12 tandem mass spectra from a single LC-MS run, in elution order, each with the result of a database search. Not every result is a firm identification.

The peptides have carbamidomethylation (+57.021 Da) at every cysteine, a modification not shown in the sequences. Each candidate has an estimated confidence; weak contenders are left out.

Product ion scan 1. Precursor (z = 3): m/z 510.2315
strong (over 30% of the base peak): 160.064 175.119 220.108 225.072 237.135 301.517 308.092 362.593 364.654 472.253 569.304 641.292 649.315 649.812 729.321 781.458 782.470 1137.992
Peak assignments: 175.119 -> y1 +R, 472.253 -> y4 +PAE, 569.304 -> y5 +P, 649.315 -> y11^2+, 729.321 -> y12^2+ +C, 649.812 -> y11^2+ M+1
Leading candidate: ACAERDEQPPAER
Conf.: probable, 90%
Monoisotopic mass: 1527.6736 Da
Precursor neutral mass: 1527.673 Da
Order taken from the database: A3-Q8, P10-E12

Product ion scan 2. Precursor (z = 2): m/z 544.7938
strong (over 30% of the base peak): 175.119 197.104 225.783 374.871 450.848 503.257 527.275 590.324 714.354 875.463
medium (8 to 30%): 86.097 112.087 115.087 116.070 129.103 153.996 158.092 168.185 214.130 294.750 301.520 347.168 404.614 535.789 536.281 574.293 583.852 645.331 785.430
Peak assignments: no assignments
Leading candidate: no reliable match
Precursor neutral mass: 1087.573 Da

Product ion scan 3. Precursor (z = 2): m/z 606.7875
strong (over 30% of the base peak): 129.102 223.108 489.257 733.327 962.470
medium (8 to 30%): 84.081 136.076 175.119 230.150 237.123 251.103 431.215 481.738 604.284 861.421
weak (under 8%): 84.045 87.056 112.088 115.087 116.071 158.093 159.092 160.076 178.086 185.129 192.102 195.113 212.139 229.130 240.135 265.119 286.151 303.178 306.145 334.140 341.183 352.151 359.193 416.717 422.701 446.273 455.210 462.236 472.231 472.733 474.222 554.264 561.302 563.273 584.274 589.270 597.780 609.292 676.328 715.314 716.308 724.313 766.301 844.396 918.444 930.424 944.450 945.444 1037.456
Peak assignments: 175.119 -> y1 +R, 489.257 -> y4 +GWA, 604.284 -> y5 +D, 462.236 -> y7^2+ +YR, 609.292 -> b5, 724.313 -> b6 +D, 158.093 -> y1-NH3, 229.130 -> y2-NH3, 472.231 -> y4-NH3, 597.780 -> parent-H2O^2+, 306.145 -> int(AAY), 112.088 -> immonium R-NH3, 136.076 -> immonium Y, 159.092 -> immonium W
Leading candidate: M[Oxidation]AAYRDGWAR
Conf.: unlikely, 30%
Close rivals: something else - likely, 70%
Precursor neutral mass: 1211.560 Da

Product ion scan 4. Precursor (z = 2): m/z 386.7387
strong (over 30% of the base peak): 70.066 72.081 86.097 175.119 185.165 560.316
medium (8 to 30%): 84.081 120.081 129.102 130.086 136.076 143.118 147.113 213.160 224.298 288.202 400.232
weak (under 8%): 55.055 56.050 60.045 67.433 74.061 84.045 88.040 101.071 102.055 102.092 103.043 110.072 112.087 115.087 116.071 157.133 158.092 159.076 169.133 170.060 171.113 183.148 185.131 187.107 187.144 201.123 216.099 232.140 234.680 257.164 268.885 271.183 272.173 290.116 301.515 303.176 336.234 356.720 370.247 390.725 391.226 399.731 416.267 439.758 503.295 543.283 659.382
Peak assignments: 175.119 -> y1 +R, 232.140 -> y2 +G, 416.267 -> y4 +AI, 503.295 -> y5 +S, 560.316 -> y6 +G, 659.382 -> y7 +V, 213.160 -> b2 +LV, 158.092 -> y1-NH3, 543.283 -> y6-NH3, 185.165 -> a2, 143.118 -> int(IG-CO), 159.076 -> int(SA), 171.113 -> int(IG), 216.099 -> int(GSA), 60.045 -> immonium S, 72.081 -> immonium V, 86.097 -> immonium L/I, 112.087 -> immonium R-NH3
Leading candidate: LVGSAIGR
Conf.: probable, 85%
Close rivals: something else - unlikely, 15%
Monoisotopic mass: 771.4603 Da
Precursor neutral mass: 771.463 Da
Order taken from the database: A5-I6

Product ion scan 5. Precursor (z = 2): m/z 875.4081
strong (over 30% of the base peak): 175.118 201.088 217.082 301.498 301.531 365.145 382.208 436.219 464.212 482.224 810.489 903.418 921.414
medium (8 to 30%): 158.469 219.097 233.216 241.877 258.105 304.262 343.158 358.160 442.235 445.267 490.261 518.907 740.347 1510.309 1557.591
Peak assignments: no assignments
Leading candidate: not identified
Precursor neutral mass: 1748.802 Da

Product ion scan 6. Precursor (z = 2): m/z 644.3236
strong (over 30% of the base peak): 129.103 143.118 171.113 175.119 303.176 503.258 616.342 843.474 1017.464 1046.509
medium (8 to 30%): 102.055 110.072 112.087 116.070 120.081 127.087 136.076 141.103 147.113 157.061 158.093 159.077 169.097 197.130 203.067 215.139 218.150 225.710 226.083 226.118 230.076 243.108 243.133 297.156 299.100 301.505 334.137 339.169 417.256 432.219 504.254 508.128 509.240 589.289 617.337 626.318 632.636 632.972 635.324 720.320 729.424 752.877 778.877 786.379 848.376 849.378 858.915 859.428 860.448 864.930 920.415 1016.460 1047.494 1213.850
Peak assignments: 175.119 -> y1 +R, 303.176 -> y2 +Q, 432.219 -> y3 +E, 503.258 -> y4 +A, 616.342 -> y5 +L, 729.424 -> y6 +L, 843.474 -> y7 +N, 203.067 -> b2 +SD, 158.093 -> y1-NH3, 299.100 -> b3-H2O, 102.055 -> immonium E, 112.087 -> immonium R-NH3
Leading candidate: SDNQNLLAEQR
Conf.: probable, 90%
Monoisotopic mass: 1286.6215 Da
Precursor neutral mass: 1286.633 Da
Order taken from the database: S1-D2, N3-Q4

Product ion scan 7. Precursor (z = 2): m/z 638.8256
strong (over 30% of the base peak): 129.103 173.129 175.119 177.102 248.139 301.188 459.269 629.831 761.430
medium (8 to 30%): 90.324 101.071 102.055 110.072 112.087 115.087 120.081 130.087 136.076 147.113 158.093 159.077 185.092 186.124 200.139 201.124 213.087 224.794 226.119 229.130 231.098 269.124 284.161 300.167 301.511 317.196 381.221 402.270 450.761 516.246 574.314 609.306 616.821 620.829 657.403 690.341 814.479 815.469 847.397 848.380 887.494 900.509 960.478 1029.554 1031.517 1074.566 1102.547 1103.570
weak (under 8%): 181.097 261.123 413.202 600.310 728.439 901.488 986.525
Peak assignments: no assignments
Leading candidate: none found
Precursor neutral mass: 1275.637 Da

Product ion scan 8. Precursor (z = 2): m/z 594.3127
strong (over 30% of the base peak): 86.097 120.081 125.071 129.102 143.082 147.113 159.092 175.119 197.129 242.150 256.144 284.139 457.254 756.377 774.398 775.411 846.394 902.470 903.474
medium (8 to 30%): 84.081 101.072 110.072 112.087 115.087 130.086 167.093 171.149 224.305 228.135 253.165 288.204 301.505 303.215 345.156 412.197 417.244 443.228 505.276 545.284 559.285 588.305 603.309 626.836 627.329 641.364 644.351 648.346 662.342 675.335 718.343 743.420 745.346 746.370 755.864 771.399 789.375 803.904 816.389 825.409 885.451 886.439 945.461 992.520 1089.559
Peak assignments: no assignments
Leading candidate: unassigned
Precursor neutral mass: 1186.611 Da

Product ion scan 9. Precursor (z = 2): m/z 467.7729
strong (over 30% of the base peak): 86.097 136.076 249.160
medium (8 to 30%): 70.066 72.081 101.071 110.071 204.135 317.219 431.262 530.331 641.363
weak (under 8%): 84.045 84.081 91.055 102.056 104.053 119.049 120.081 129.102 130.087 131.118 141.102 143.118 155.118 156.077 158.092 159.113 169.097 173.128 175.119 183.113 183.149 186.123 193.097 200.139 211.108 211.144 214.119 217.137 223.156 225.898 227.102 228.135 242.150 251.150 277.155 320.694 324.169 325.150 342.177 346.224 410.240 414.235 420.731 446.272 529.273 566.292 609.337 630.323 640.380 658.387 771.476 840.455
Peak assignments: no assignments
Leading candidate: not identified
Precursor neutral mass: 933.531 Da

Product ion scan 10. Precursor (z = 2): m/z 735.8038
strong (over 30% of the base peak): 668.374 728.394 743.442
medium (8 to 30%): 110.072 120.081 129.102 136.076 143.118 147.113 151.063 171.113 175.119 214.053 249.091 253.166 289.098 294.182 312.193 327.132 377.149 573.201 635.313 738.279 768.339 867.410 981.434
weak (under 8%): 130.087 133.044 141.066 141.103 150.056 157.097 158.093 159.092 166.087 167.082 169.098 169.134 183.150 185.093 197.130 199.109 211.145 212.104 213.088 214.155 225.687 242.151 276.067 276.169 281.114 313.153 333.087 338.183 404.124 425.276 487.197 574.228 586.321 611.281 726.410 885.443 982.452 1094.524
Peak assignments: no assignments
Leading candidate: none found
Precursor neutral mass: 1469.593 Da

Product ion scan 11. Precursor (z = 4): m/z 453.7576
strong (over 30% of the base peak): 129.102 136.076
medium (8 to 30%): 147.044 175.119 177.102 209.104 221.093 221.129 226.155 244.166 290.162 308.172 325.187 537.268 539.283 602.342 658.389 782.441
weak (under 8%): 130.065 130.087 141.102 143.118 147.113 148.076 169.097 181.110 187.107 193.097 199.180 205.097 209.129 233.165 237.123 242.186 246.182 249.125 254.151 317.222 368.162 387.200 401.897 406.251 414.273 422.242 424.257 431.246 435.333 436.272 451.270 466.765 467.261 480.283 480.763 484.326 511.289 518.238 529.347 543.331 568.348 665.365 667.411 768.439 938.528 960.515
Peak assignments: no assignments
Leading candidate: no peptide assigned
Precursor neutral mass: 1811.001 Da

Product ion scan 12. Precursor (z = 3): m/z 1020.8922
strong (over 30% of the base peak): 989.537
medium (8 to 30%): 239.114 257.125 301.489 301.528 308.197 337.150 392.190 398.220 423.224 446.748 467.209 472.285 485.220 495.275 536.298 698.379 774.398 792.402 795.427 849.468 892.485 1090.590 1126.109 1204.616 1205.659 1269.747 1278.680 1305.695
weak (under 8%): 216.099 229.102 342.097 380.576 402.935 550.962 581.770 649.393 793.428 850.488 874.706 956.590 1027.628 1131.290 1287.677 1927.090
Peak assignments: no assignments
Leading candidate: no peptide assigned
Precursor neutral mass: 3059.655 Da

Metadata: The sample was obtained from Streptomyces peucetius subsp. caesius. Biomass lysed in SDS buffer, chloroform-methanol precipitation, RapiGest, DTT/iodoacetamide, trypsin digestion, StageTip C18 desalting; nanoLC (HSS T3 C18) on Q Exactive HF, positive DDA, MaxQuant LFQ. Digestion enzyme: trypsin. MS/MS on Q Exactive HF, fragmentation by HCD.